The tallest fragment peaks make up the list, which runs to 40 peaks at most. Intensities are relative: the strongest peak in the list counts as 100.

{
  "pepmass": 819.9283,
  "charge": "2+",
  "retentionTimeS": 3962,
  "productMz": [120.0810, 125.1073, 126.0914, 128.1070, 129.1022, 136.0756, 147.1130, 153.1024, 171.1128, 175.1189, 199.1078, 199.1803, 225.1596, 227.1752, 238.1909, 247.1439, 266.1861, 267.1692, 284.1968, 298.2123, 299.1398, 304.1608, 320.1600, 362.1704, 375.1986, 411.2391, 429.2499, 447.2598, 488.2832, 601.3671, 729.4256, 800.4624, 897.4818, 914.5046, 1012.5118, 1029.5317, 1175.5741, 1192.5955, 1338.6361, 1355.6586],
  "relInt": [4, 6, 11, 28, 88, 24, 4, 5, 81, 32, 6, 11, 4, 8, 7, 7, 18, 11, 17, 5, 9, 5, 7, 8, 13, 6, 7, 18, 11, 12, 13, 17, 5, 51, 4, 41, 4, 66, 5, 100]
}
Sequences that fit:
1) [Acetyl]-LKYYDNAQLLAER: 90%
Mods: acetylation on the N-terminus; Formula: C74H115N19O23; Calculated mass: 1637.8413 Da; Precursor mass error: +0.4 ppm; Backbone bonds with an ion: 11 of 12; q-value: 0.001; Source protein: Cytoplasmic filament protein A (cfpA, Q73PF7); Location: 390-402; Neutral mass: 1637.842 Da; Order taken from the database: L1-K2
Explained peaks:
128.1070,a(1)
136.0756,imm(Y)
175.1189,y(1)
199.1803,internal-LL-CO
227.1752,internal-LL
266.1861,b(2)-H2O
267.1692,b(2)-NH3
284.1968,b(2)
298.2123,internal-LLA
304.1608,y(2)
375.1986,y(3)
429.2499,b(3)-H2O
447.2598,b(3)
488.2832,y(4)
601.3671,y(5)
729.4256,y(6)
800.4624,y(7)
897.4818,y(8)-NH3
914.5046,y(8)
1012.5118,y(9)-NH3
1029.5317,y(9)
1175.5741,y(10)-NH3
1192.5955,y(10)
1338.6361,y(11)-NH3
1355.6586,y(11)

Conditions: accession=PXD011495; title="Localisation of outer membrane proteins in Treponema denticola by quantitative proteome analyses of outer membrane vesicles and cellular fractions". Taxon: Treponema denticola ATCC 35405. The digest was prepared with trypsin. The measurements were made on Q Exactive.